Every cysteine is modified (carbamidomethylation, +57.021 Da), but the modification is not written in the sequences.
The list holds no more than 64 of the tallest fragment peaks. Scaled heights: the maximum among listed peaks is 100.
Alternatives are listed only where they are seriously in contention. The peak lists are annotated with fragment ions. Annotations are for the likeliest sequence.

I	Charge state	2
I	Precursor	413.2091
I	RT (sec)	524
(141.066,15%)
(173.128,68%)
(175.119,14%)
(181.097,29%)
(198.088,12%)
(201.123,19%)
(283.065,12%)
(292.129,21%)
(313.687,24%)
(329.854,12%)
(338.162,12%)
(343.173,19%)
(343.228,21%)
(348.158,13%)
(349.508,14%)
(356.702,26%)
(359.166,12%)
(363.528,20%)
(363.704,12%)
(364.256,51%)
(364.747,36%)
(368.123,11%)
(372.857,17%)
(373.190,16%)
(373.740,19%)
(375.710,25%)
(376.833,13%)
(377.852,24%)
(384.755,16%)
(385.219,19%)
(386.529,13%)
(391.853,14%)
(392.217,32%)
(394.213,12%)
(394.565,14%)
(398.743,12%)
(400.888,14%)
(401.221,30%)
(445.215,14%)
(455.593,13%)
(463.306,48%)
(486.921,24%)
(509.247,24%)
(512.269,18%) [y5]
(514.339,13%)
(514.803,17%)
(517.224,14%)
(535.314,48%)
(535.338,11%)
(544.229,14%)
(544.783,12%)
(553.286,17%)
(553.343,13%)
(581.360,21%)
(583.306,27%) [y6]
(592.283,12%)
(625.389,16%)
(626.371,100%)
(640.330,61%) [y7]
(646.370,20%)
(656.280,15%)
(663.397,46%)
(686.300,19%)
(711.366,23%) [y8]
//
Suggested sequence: GGAGAGGGWK(+8) [80%]; or something unlisted [20%]
Observed mass: 824.404 Da

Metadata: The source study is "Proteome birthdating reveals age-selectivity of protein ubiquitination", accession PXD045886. organism=Homo sapiens. Experimental condition: treatment: vehicle (DMSO). Digestion was done with trypsin. The fragmentation method was HCD, and the measurements were made on Orbitrap Fusion Lumos.